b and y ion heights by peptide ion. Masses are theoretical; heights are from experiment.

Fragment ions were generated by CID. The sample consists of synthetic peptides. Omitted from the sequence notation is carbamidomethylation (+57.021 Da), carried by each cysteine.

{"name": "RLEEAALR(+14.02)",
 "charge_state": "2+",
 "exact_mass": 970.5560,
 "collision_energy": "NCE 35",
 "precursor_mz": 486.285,
 "m_z": [815.462, 783.436, 702.378, 670.352, 599.315, 573.336, 528.278, 444.293, 408.235, 399.235, 392.222, 373.256, 351.693, 335.680, 302.219, 300.161, 287.171, 270.192, 264.642, 189.135],
 "rel": [56, 100, 21, 43, 63, 36, 28, 46, 5, 77, 11, 52, 4, 2, 19, 4, 5, 12, 2, 81],
 "ion": ["y7", "b7", "y6", "b6", "b5", "y5", "b4", "y4", "y7(2+)", "b3", "b7(2+)", "y3", "y6(2+)", "b6(2+)", "y2", "b5(2+)", "y5(2+)", "b2", "b4(2+)", "y1"]}

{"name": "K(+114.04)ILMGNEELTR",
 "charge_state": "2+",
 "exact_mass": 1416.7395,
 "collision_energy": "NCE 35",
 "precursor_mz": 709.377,
 "m_z": [1243.635, 1175.609, 1142.587, 1062.525, 1029.503, 949.441, 900.461, 818.400, 771.418, 761.379, 657.375, 647.336, 600.354, 518.293, 469.313, 389.251, 356.229, 329.191, 276.167],
 "rel": [3, 3, 3, 100, 4, 68, 3, 58, 3, 6, 5, 6, 26, 8, 38, 6, 22, 3, 4],
 "ion": ["b10", "y10", "b9", "y9", "b8", "y8", "b7", "y7", "b6", "y6", "b5", "y5", "b4", "y4", "b3", "y3", "b2", "b5(2+)", "y2"]}

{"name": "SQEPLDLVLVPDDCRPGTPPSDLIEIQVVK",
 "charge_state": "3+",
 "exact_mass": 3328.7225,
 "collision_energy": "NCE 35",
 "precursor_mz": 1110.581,
 "m_z": [1592.889, 1592.316, 1557.823, 1542.781, 1495.837, 1444.776, 1438.815, 1421.716, 1388.234, 1372.676, 1337.767, 1330.720, 1306.689, 1274.178, 1251.613, 1240.715, 1195.071, 1191.662, 1168.102, 1118.568, 1094.609, 1094.041, 1070.041, 1056.630, 1045.515, 1012.528, 996.988, 995.541, 955.014, 946.465, 941.603, 882.457, 874.999, 869.427, 828.519, 796.948, 783.388, 748.422, 715.435, 670.304, 669.387, 586.392, 572.335, 555.277, 473.308, 345.140],
 "rel": [10, 2, 6, 2, 6, 10, 4, 2, 6, 2, 17, 33, 2, 46, 4, 4, 4, 2, 100, 46, 81, 17, 2, 4, 6, 21, 71, 33, 12, 15, 15, 42, 2, 4, 4, 4, 12, 2, 6, 12, 10, 6, 2, 4, 4, 4],
 "ion": ["y15", "b29(2+)", "y28(2+)", "b28(2+)", "y14", "y26(2+)", "y13", "b13", "y25(2+)", "b25(2+)", "y12", "y24(2+)", "b12", "y23(2+)", "b23(2+)", "y11", "b22(2+)", "b11", "y21(2+)", "y20(2+)", "b10", "b20(2+)", "y19(2+)", "y9", "b19(2+)", "y18(2+)", "b18(2+)", "b9", "y17(2+)", "b17(2+)", "y8", "b8", "y16(2+)", "b15(2+)", "y7", "y15(2+)", "b7", "y14(2+)", "y6", "b6", "y12(2+)", "y5", "y10(2+)", "b5", "y4", "b3"]}

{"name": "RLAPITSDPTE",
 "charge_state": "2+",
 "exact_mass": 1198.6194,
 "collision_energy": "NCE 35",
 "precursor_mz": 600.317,
 "m_z": [1052.573, 930.441, 859.404, 854.473, 739.446, 652.414, 649.268, 551.366, 548.220, 526.790, 476.267, 461.188, 346.161, 341.230, 249.108],
 "rel": [16, 10, 29, 100, 16, 26, 23, 35, 19, 26, 13, 13, 52, 26, 6],
 "ion": ["b10", "y9", "y8", "b8", "b7", "b6", "y6", "b5", "y5", "b10(2+)", "b9(2+)", "y4", "y3", "b3", "y2"]}

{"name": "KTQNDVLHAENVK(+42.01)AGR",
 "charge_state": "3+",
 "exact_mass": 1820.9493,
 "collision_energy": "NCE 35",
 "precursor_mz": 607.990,
 "m_z": [1136.569, 1023.533, 1007.527, 936.490, 886.474, 847.434, 824.426, 815.437, 799.431, 796.911, 795.915, 760.397, 732.881, 686.347, 675.344, 625.810, 618.346, 587.278, 572.352, 568.812, 512.270, 504.267, 473.283, 472.251, 468.749, 443.741, 408.222, 358.208, 343.701, 303.178, 286.679, 232.140, 230.150],
 "rel": [3, 7, 1, 3, 41, 100, 2, 28, 24, 18, 6, 7, 10, 25, 15, 9, 12, 15, 12, 22, 30, 14, 19, 3, 31, 1, 1, 1, 1, 6, 2, 3, 2],
 "ion": ["b10", "y9", "b9", "b8", "y8", "y15(2+)", "b15(2+)", "y7", "b7", "y14(2+)", "b14(2+)", "b13(2+)", "y13(2+)", "b6", "b12(2+)", "b11(2+)", "y11(2+)", "b5", "y5", "y10(2+)", "y9(2+)", "b9(2+)", "y4", "b4", "b8(2+)", "y8(2+)", "y7(2+)", "b3", "y6(2+)", "y3", "y5(2+)", "y2", "b2"]}

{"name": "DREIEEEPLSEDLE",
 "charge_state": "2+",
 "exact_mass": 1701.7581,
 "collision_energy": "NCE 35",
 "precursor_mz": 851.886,
 "m_z": [1555.712, 1442.628, 1327.601, 1302.595, 1198.559, 1189.511, 1111.527, 1060.468, 998.443, 931.425, 901.390, 802.383, 794.373, 778.360, 772.347, 721.818, 705.330, 664.304, 643.305, 599.783, 592.246, 556.267, 514.262, 505.214, 499.725, 401.178, 376.171, 261.145],
 "rel": [2, 11, 11, 1, 12, 8, 36, 7, 3, 14, 100, 83, 22, 64, 23, 40, 7, 2, 11, 4, 13, 2, 10, 5, 1, 2, 4, 2],
 "ion": ["b13", "b12", "b11", "y11", "b10", "y10", "b9", "y9", "b8", "y8", "b7", "y7", "y13(2+)", "b13(2+)", "b6", "b12(2+)", "y6", "b11(2+)", "b5", "b10(2+)", "y5", "b9(2+)", "b4", "y4", "b8(2+)", "b3", "y3", "y2"]}

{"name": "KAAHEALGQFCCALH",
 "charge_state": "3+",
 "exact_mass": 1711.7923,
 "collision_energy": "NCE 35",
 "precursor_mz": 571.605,
 "m_z": [1105.492, 1053.548, 992.408, 935.386, 906.479, 807.328, 792.856, 779.369, 778.421, 757.337, 722.827, 721.399, 687.308, 660.259, 653.289, 608.315, 607.293, 588.768, 553.250, 537.278, 527.277, 500.229, 496.707, 468.197, 453.743, 408.235, 404.167, 389.714, 361.203, 340.198, 330.633, 304.661, 271.176, 269.161, 250.618, 204.621, 200.139],
 "rel": [4, 6, 28, 9, 23, 100, 31, 82, 30, 6, 26, 38, 15, 93, 10, 27, 27, 5, 44, 20, 92, 51, 24, 8, 88, 13, 43, 33, 43, 10, 17, 13, 3, 16, 3, 2, 1],
 "ion": ["y9", "b10", "y8", "y7", "b9", "y6", "y14(2+)", "b14(2+)", "b8", "y13(2+)", "b13(2+)", "b7", "b12(2+)", "y5", "y11(2+)", "b6", "b11(2+)", "y10(2+)", "y9(2+)", "b5", "b10(2+)", "y4", "y8(2+)", "y7(2+)", "b9(2+)", "b4", "y6(2+)", "b8(2+)", "b7(2+)", "y3", "y5(2+)", "b6(2+)", "b3", "y2", "y4(2+)", "b4(2+)", "b2"]}

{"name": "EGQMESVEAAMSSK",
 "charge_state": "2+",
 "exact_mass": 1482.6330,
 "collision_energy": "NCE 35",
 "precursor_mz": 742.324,
 "m_z": [1337.535, 1250.503, 1169.518, 1163.471, 1038.477, 1032.430, 961.393, 909.435, 890.356, 822.403, 761.313, 723.334, 677.802, 662.245, 649.292, 594.292, 585.262, 575.213, 523.254, 455.221, 452.217, 446.170, 411.705, 321.177, 315.130, 234.145],
 "rel": [3, 3, 27, 11, 38, 13, 7, 100, 7, 31, 6, 63, 4, 6, 11, 33, 3, 18, 31, 2, 35, 7, 1, 30, 8, 5],
 "ion": ["b13", "b12", "y11", "b11", "y10", "b10", "b9", "y9", "b8", "y8", "b7", "y7", "y13(2+)", "b6", "y12(2+)", "y6", "y11(2+)", "b5", "y5", "y9(2+)", "y4", "b4", "y8(2+)", "y3", "b3", "y2"]}

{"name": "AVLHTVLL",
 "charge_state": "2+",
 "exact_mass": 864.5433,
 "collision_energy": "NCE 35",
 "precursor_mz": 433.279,
 "m_z": [734.456, 695.445, 621.372, 582.361, 522.303, 421.256, 367.732, 311.190, 245.186, 171.113, 132.102],
 "rel": [100, 14, 44, 2, 1, 3, 30, 2, 30, 4, 16],
 "ion": ["b7", "y6", "b6", "y5", "b5", "b4", "b7(2+)", "b6(2+)", "y2", "b2", "y1"]}

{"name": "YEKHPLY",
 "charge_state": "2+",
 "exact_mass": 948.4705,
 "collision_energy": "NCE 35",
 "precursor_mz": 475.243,
 "m_z": [786.414, 768.404, 657.372, 655.320, 558.267, 529.277, 421.208, 393.711, 392.218, 384.706, 329.190, 328.164, 295.165, 293.113, 265.142, 182.081],
 "rel": [8, 42, 33, 3, 11, 3, 3, 15, 34, 100, 3, 5, 3, 21, 21, 26],
 "ion": ["y6", "b6", "y5", "b5", "b4", "y4", "b3", "y6(2+)", "y3", "b6(2+)", "y5(2+)", "b5(2+)", "y2", "b2", "y4(2+)", "y1"]}

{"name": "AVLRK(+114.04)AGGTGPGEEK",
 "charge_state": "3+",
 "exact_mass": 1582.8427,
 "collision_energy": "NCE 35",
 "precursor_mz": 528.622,
 "m_z": [902.421, 867.516, 831.384, 810.494, 774.363, 756.910, 753.473, 719.376, 717.341, 707.376, 682.436, 654.855, 650.834, 616.294, 590.333, 572.783, 559.272, 513.296, 484.785, 462.219, 451.714, 440.298, 434.262, 416.196, 405.751, 387.685, 377.240, 359.174, 341.722, 308.650, 284.197, 280.140, 276.155, 171.113],
 "rel": [2, 1, 27, 3, 10, 3, 4, 4, 7, 100, 3, 14, 15, 23, 1, 3, 14, 13, 30, 3, 1, 5, 4, 1, 6, 1, 25, 2, 6, 1, 2, 2, 11, 8],
 "ion": ["y10", "b8", "y9", "b7", "y8", "y14(2+)", "b6", "b14(2+)", "y7", "y13(2+)", "b5", "b13(2+)", "y12(2+)", "y6", "b12(2+)", "y11(2+)", "y5", "b10(2+)", "b9(2+)", "y4", "y10(2+)", "b4", "b8(2+)", "y9(2+)", "b7(2+)", "y8(2+)", "b6(2+)", "y7(2+)", "b5(2+)", "y6(2+)", "b3", "y5(2+)", "y2", "b2"]}

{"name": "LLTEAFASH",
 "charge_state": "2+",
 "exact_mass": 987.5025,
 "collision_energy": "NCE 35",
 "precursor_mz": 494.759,
 "m_z": [875.426, 762.342, 746.408, 675.371, 661.294, 532.251, 528.303, 461.214, 457.266, 438.217, 381.674, 328.223, 314.146, 243.109, 231.111, 227.175],
 "rel": [3, 100, 2, 8, 14, 20, 9, 23, 12, 5, 14, 8, 8, 6, 2, 27],
 "ion": ["y8", "y7", "b7", "b6", "y6", "y5", "b5", "y4", "b4", "y8(2+)", "y7(2+)", "b3", "y3", "y2", "y4(2+)", "b2"]}

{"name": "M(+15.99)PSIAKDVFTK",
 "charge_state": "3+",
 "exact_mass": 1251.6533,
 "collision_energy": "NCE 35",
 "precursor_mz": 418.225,
 "m_z": [737.419, 644.344, 609.324, 553.781, 516.249, 504.790, 503.257, 494.297, 461.274, 445.212, 429.723, 404.732, 395.229, 380.189, 369.213, 332.127, 322.675, 305.166, 248.160, 247.652, 245.095, 198.118, 147.113],
 "rel": [3, 4, 26, 100, 8, 43, 3, 13, 8, 3, 4, 27, 62, 28, 39, 2, 3, 6, 7, 2, 8, 4, 5],
 "ion": ["y6", "b6", "y5", "b10(2+)", "b5", "y9(2+)", "b9(2+)", "y4", "y8(2+)", "b4", "b8(2+)", "y7(2+)", "y3", "b7(2+)", "y6(2+)", "b3", "b6(2+)", "y5(2+)", "y2", "y4(2+)", "b2", "y3(2+)", "y1"]}